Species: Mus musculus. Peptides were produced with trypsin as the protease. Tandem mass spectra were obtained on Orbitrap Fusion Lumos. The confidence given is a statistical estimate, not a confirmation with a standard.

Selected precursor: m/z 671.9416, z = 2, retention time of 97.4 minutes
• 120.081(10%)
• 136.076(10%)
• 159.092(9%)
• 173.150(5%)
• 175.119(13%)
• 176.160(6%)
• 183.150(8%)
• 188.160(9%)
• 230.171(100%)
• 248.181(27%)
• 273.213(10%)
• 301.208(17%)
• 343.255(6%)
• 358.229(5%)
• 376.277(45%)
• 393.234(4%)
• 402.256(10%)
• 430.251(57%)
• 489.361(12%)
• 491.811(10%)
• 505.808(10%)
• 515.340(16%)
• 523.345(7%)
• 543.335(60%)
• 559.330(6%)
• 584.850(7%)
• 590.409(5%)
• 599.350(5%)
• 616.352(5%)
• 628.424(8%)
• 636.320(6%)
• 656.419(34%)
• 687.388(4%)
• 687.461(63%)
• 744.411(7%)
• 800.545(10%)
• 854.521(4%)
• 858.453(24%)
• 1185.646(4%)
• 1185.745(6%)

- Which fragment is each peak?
  376.28 is y1, 489.36 is y2, 590.41 is y3, 687.46 is y4, 800.55 is y5, 301.21 is b1, 430.25 is b2, 543.34 is b3, 656.42 is b4, 854.52 is b6, 273.21 is a1, 402.26 is a2, 515.34 is a3, 628.42 is a4, 230.17 is whole tag

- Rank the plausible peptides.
  (+229.16)-AELLPTIK(+229.16) (confidence 99%)